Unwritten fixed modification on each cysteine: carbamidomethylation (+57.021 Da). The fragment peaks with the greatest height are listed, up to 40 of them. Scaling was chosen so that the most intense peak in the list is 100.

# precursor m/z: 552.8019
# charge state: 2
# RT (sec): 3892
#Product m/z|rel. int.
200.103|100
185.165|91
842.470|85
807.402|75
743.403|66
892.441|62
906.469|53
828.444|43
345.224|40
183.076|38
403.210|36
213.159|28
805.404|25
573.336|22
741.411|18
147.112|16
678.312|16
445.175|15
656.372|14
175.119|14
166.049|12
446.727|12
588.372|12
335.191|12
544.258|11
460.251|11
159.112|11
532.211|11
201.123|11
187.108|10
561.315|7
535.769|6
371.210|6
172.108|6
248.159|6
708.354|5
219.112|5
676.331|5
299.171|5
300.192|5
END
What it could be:
#1 VISPM(ox)EAITK (prob. 99%)
Mods: oxidation on M5; Monoisotopic mass: 1103.5896 Da; Error: -0.4 ppm; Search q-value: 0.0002; From protein: Band 7 domain-containing protein (B9G79_07685, A0A1Z3N7P0); Protein's organism: Bdellovibrio bacteriovorus; Precursor neutral mass: 1103.589 Da; Order not shown by the fragments: V1-I2, E6-I8
Peak assignments: 147.112 -> y1, 185.165 -> a2, 213.159 -> b2, 248.159 -> y2, 300.192 -> b3, 371.210 -> y7-CH4SO²⁺, 403.210 -> y7²⁺, 445.175 -> internal-PM(ox)EA, 446.727 -> y8²⁺, 561.315 -> y5, 708.354 -> y6, 741.411 -> y7-CH4SO, 805.404 -> y7, 828.444 -> y8-CH4SO, 892.441 -> y8
Looks chimeric with: AQVSM(ox)LDGIR (2+, m/z 553.29): 175.119 -> y1, 200.103 -> b2, 299.171 -> b3, 345.224 -> y3, 460.251 -> y4, 573.336 -> y5, 807.402 -> y7, 906.469 -> y8

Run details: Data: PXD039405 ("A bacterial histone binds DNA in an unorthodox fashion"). Sample details: organism: Bdellovibrio bacteriovorus; material: cells; extract: whole cell extract; method: Q Exactive, HCD, 120 min gradient. The protease used was trypsin. Peptide fragmentation: HCD.